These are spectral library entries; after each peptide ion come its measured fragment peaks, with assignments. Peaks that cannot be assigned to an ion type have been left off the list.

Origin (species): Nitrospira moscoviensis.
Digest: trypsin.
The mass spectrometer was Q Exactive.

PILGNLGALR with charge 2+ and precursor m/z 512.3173
86.0967 (773) imm(L/I)
112.0873 (60) imm(R-NH3)
175.1182 (252) y1
183.1484 (999) a2
211.1432 (411) b2
416.2586 (72) y4
643.3832 (47) y6
700.4080 (304) y7
813.4924 (524) y8
926.5641 (123) y9
Estimated confidence: 99%